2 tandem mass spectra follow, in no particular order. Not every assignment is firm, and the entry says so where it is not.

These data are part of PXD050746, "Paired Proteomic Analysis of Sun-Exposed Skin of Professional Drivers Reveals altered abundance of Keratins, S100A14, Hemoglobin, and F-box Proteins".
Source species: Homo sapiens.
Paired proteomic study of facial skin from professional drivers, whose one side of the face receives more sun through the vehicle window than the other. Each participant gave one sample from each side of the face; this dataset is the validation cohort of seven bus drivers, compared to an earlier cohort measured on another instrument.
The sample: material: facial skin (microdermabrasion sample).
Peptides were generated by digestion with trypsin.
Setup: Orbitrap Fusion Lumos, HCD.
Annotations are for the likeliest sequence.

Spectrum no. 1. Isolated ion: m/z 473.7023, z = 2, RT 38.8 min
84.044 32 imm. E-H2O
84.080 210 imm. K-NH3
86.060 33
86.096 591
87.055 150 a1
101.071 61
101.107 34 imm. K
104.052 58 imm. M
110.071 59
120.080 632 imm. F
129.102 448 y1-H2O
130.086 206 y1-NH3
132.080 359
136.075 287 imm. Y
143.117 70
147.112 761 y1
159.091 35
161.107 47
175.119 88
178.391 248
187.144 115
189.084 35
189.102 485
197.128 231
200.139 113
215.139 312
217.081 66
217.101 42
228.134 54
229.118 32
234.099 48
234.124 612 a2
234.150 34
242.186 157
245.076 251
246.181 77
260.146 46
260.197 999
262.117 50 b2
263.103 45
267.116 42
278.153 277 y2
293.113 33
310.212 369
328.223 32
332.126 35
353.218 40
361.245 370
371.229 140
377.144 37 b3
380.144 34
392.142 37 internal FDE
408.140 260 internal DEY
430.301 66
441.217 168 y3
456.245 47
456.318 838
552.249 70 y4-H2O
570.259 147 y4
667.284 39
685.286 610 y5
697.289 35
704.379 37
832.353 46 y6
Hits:
- (cam)-GFDEYMK (probable, 85%)
- none of these (outside chance, 15%)
PTMs: carbamidomethylation on the N-terminus

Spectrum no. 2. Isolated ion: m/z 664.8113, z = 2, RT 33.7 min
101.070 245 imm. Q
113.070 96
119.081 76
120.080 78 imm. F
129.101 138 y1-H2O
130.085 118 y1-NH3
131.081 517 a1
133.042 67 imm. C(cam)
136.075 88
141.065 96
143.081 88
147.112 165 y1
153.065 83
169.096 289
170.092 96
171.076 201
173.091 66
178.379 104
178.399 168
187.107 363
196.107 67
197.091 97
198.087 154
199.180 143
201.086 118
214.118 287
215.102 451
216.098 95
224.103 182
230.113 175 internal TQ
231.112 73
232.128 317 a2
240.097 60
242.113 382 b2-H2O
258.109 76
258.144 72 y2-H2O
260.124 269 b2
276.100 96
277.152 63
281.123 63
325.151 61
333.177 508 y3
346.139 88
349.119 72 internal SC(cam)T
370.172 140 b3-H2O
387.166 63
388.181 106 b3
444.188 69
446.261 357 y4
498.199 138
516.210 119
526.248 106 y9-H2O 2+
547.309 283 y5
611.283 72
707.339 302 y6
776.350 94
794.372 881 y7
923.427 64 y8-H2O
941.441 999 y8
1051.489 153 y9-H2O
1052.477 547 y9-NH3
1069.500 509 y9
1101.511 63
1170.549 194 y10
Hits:
- (cam)-TTQFSC(cam)TLGEK (favoured, 80%)
- none of these (outside chance, 20%)